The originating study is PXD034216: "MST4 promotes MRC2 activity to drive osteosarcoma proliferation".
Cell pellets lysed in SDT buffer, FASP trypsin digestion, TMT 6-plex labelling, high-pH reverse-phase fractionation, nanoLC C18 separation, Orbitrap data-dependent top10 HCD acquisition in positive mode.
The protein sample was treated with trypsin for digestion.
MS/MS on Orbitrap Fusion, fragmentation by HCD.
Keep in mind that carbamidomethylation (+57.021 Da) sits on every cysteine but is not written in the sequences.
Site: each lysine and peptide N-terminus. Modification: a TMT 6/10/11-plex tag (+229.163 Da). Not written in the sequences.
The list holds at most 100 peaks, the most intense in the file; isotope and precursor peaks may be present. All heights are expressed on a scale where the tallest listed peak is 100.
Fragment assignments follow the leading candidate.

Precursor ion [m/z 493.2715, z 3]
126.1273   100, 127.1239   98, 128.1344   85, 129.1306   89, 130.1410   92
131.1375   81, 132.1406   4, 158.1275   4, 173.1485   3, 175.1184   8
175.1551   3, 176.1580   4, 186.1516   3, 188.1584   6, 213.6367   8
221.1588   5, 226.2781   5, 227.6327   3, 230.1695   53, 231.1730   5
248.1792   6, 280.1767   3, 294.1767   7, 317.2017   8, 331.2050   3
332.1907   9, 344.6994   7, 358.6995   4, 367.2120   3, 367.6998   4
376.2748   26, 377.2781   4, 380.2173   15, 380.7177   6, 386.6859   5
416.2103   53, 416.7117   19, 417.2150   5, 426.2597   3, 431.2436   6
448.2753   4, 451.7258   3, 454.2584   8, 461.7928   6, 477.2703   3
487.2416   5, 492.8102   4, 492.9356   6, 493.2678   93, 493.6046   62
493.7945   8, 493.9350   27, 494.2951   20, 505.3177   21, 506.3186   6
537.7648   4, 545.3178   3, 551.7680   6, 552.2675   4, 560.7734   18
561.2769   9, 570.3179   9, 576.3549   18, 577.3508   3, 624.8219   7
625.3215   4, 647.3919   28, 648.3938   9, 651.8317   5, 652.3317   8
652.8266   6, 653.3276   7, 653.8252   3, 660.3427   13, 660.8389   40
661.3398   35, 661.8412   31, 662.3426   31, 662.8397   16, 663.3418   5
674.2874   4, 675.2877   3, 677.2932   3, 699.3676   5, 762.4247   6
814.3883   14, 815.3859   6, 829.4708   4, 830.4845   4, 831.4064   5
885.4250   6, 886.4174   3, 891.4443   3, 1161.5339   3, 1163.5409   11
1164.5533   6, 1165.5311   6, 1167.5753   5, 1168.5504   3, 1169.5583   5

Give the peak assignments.
mz,ion
376.27,y1 +K
505.32,y2 +E
576.35,y3 +A
647.39,y4 +A
762.42,y5 +D
317.20,b1 +S
431.24,b2 +N
294.18,b3 2+ +R
358.70,b4 2+ +E
831.41,b5 +D
416.21,b5 2+
451.73,b6 2+ +A
487.24,b7 2+ +A
551.77,b8 2+ +E
570.32,b3-NH3
699.37,b4-NH3
814.39,b5-NH3
885.43,b6-NH3
493.27,precursor 3+
230.17,whole tag
126.13,tag reporter
127.12,tag reporter
128.13,tag reporter
129.13,tag reporter
130.14,tag reporter
131.14,tag reporter
132.14,tag reporter isotope
231.17,whole tag isotope
377.28,y1 isotope
416.71,b5 2+ isotope
417.22,b5 2+ 2nd isotope
493.60,precursor 3+ isotope
493.94,precursor 3+ 2nd isotope
506.32,y2 isotope
552.27,b8 2+ isotope
648.39,y4 isotope
815.39,b5-NH3 isotope

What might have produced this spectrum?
{"SNREDAAEK": "99%"}

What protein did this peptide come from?
E2F-associated phosphoprotein (EAPP, Q56P03), residues 237 to 245.